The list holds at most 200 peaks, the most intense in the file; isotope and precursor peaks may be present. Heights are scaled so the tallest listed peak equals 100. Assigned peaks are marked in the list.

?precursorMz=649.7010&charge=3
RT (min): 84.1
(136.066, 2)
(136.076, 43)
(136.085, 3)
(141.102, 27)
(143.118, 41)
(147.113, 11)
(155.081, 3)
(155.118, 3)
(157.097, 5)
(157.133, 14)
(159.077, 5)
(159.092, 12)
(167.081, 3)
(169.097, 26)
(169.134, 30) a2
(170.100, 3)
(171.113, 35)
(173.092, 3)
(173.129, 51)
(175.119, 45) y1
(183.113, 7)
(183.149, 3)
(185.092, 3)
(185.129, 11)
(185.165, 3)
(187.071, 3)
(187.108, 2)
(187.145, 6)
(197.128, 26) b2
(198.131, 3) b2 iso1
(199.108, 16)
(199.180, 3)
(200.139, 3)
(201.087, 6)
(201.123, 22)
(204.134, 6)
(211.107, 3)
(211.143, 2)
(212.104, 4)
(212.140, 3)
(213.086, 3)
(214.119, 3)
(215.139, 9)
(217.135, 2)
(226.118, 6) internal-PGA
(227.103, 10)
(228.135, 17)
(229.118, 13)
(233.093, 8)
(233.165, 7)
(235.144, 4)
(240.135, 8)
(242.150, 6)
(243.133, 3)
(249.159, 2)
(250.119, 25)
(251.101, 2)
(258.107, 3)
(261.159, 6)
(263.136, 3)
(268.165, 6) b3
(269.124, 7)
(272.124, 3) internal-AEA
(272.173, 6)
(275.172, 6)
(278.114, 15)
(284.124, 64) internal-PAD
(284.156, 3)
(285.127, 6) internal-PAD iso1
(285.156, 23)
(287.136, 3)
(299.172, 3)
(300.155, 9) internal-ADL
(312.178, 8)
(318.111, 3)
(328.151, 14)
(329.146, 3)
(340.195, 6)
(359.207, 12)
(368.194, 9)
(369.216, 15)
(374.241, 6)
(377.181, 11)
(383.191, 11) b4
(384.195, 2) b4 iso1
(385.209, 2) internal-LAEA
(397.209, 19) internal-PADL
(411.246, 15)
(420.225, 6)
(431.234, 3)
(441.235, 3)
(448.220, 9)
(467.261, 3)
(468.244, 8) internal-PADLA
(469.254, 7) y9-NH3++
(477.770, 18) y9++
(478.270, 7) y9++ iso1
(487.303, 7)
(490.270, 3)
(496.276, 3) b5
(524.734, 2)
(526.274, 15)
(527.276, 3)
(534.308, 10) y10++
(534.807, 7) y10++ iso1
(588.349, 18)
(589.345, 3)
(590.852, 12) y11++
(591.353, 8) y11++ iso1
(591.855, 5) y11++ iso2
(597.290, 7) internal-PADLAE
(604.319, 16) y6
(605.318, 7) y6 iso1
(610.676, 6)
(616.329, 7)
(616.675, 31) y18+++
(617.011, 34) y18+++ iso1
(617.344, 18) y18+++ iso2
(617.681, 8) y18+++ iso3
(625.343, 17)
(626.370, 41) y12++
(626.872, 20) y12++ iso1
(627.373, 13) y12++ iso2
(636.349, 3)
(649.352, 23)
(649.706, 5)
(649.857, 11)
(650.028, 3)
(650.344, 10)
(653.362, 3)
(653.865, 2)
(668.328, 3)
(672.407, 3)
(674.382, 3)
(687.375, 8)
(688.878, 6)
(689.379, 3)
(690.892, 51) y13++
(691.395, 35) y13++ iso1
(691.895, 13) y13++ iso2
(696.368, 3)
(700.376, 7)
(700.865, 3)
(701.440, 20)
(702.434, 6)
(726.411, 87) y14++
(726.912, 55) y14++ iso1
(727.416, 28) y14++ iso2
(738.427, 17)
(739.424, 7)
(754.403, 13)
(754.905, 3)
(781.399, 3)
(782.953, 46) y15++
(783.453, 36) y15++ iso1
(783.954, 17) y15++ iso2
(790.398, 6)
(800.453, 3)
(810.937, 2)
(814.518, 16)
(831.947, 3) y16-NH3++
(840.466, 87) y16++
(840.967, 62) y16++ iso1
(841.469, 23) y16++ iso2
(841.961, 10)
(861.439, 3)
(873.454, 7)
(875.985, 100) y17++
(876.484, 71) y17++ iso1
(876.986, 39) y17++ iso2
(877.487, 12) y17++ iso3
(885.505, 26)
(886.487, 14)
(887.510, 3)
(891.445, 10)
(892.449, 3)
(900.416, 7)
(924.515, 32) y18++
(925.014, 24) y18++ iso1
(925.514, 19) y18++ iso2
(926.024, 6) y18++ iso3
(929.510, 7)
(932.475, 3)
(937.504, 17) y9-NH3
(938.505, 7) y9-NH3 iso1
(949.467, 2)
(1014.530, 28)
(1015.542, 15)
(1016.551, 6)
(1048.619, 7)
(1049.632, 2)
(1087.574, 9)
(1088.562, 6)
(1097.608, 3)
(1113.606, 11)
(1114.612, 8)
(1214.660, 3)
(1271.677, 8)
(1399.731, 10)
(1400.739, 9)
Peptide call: VPADLAEALIPRPGAMAVR (99%)
Elemental formula: C86H147N25O24S | Precursor mass error: +2.1 ppm | Cleavages seen: 12 of 18 | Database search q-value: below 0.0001 | Residues whose order the peaks leave open: P11-P13, G14-V18
Likely co-fragmented peptide: TPEIMADAAYAILTKPSR, charge 3, m/z 650.01; its peaks: b2 199.108, b3 328.151, b4 441.235, y5 588.349, y7 814.518, b9 900.416, y9 1048.619

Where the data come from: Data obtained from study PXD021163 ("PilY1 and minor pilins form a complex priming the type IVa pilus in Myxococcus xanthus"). The sample under study is from Myxococcus xanthus DK 1622. Experimental condition: strain: DK1622 derivative. The protease used was trypsin. The instrument in this experiment was Q Exactive.